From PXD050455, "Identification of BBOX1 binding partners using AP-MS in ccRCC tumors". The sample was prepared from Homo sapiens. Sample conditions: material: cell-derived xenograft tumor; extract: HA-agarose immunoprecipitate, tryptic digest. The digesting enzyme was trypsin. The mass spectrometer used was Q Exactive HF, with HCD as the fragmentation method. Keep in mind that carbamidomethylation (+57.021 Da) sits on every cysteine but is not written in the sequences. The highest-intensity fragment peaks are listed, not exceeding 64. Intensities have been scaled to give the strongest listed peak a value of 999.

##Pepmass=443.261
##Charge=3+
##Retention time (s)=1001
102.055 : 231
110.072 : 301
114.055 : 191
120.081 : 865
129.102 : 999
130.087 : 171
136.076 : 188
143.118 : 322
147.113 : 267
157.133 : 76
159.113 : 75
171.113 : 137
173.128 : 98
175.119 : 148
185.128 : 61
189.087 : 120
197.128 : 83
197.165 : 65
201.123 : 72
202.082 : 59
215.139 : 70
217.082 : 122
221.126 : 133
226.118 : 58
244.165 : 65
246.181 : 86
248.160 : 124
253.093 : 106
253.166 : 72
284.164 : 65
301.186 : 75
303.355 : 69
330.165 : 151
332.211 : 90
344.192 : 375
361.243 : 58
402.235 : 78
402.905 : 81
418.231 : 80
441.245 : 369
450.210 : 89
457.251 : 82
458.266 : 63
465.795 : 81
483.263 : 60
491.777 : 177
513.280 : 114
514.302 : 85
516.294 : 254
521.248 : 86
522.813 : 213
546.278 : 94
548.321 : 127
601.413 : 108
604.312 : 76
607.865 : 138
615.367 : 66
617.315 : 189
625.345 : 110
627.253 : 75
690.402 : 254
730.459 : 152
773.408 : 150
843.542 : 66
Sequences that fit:
  (ac)-AGLNSLEAVKRK: 0.99
Mods: acetylation on the N-terminus
Monoisotopic mass: 1326.7619 Da
Backbone bonds with an ion: 8 of 11
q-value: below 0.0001
Protein's organism: Homo sapiens
Neutral mass: 1326.761 Da
Fragment assignments: 102.055 imm E, 114.055 b1, 129.102 y1-18, 130.087 y1-17, 147.113 y1, 284.164 b3, 465.795 y8^2, 513.280 b10^2, 514.302 y9-17^2, 522.813 y9^2, 601.413 y5, 607.865 y11^2, 730.459 y6, 843.542 y7